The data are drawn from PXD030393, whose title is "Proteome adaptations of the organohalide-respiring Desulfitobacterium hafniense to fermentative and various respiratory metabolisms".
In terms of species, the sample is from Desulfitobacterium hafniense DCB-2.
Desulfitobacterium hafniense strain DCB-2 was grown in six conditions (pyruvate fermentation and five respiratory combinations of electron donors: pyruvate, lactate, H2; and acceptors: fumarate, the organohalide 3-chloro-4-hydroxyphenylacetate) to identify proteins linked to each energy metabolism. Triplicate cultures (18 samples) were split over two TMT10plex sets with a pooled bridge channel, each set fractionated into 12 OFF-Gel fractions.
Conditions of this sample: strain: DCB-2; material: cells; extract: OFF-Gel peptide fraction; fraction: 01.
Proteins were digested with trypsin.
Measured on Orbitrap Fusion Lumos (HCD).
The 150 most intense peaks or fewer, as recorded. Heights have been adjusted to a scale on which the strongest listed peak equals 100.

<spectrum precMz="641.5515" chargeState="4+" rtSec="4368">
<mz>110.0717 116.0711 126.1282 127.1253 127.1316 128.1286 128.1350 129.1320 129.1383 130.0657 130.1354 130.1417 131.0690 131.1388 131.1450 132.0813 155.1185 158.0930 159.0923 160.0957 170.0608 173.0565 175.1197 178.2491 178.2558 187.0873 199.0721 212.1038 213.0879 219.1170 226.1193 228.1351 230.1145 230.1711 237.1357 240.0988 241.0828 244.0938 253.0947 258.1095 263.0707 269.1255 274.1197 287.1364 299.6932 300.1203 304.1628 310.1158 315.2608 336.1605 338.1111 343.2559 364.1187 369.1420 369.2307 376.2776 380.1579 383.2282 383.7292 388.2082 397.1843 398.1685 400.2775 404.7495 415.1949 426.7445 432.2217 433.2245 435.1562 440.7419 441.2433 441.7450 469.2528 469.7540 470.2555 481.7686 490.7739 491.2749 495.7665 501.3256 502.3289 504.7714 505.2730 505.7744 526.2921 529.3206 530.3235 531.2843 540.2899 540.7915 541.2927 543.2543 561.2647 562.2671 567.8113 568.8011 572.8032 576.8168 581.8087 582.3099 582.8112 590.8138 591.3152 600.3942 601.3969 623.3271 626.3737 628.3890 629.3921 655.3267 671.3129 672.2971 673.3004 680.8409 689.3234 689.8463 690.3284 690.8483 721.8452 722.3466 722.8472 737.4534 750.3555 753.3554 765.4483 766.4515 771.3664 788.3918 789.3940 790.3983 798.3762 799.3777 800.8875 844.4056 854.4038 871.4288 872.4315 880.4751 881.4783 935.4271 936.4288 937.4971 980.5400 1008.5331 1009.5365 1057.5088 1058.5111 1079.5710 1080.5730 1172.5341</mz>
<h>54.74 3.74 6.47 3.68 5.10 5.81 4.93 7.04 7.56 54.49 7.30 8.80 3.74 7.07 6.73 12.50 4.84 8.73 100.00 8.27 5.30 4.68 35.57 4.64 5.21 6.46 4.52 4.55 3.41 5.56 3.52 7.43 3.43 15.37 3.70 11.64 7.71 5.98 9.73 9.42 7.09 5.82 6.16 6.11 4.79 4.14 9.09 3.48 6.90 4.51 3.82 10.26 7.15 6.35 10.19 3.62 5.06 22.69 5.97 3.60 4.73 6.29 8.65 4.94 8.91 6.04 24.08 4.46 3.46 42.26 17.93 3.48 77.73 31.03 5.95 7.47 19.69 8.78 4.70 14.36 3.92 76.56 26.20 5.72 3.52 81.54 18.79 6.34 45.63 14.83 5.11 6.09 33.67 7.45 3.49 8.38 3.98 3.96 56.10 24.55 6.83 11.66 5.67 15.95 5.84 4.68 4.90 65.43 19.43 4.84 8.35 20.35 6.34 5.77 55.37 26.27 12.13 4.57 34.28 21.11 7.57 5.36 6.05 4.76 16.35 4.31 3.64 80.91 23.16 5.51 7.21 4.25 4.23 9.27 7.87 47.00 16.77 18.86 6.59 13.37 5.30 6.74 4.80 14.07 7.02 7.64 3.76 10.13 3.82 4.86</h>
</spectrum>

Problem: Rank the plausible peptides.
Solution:
1) [TMT6plex]-IGEVHDGAATM[Oxidation]DWM[Oxidation]VQEQER (near certain, 99%)

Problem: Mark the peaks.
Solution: 175.1197: y1, 304.1628: y2, 432.2217: y3, 561.2647: y4, 689.3234: y5, 788.3918: y6, 935.4271: y7, 343.2559: b1, 400.2775: b2, 529.3206: b3, 628.3890: b4, 765.4483: b5, 383.2282: b5^2+, 880.4751: b6, 440.7419: b6^2+, 937.4971: b7, 469.2528: b7^2+, 1008.5331: b8, 504.7714: b8^2+, 1079.5710: b9, 540.2899: b9^2+, 590.8138: b10^2+, 721.8452: b12^2+, 158.0930: y1-NH3, 287.1364: y2-NH3, 415.1949: y3-NH3, 543.2543: y4-H2O, 671.3129: y5-H2O, 672.2971: y5-NH3, 336.1605: y5-H2O^2+, 771.3664: y6-NH3, 871.4288: y7-CH4SO, 1057.5088: y8-CH4SO, 1172.5341: y9-CH4SO, 495.7665: b8-H2O^2+, 531.2843: b9-H2O^2+, 581.8087: b10-H2O^2+, 655.3267: b11-H2O^2+, 315.2608: a1, 501.3256: a3, 600.3942: a4, 737.4534: a5, 980.5400: a8, 173.0565: int(DG), 228.1351: int(VQ), 230.1145: int(QE-CO), 237.1357: int(VH), 240.0988: int(QE-H2O), 244.0938: int(DGA), 253.0947: int(HD), 258.1095: int(QE), 263.0707: int(M[Oxidation]D), 310.1158: int(HDG), 364.1187: int(TM[Oxidation]D), 435.1562: int(ATM[Oxidation]D), 110.0717: Imm-H, 159.0923: Imm-W, 230.1711: whole tag, 126.1282: reporter, 127.1253: reporter, 127.1316: reporter, 128.1286: reporter, 128.1350: reporter, 129.1320: reporter, 129.1383: reporter, 130.1354: reporter, 130.1417: reporter, 131.1388: reporter, 131.1450: reporter, 160.0957: Imm-W iso1, 383.7292: b5^2+ iso1, 433.2245: y3 iso1, 441.2433: b6^2+ iso1, 441.7450: b6^2+ iso2, 469.7540: b7^2+ iso1, 470.2555: b7^2+ iso2, 502.3289: a3 iso1, 505.2730: b8^2+ iso1, 505.7744: b8^2+ iso2, 530.3235: b3 iso1, 540.7915: b9^2+ iso1, 541.2927: b9^2+ iso2, 562.2671: y4 iso1, 582.3099: b10-H2O^2+ iso1, 582.8112: b10-H2O^2+ iso2, 591.3152: b10^2+ iso1, 601.3969: a4 iso1, 629.3921: b4 iso1, 673.3004: y5-NH3 iso1, 690.3284: y5 iso1, 722.3466: b12^2+ iso1, 722.8472: b12^2+ iso2, 766.4515: b5 iso1, 789.3940: y6 iso1, 790.3983: y6 iso2, 872.4315: y7-CH4SO iso1, 881.4783: b6 iso1, 936.4288: y7 iso1, 1009.5365: b8 iso1, 1058.5111: y8-CH4SO iso1, 1080.5730: b9 iso1

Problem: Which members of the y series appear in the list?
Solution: y1, y2, y3, y4, y5, y6 and y7.

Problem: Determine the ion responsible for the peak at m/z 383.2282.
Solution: The peak at m/z 383.2282 is b5^2+: the first 5 residues (IGEVH), charge 2+.

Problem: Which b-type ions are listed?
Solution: b1, b2, b3, b4, b5, b6, b7, b8, b9, b10 and b12.

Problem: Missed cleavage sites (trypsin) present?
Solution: No missed sites.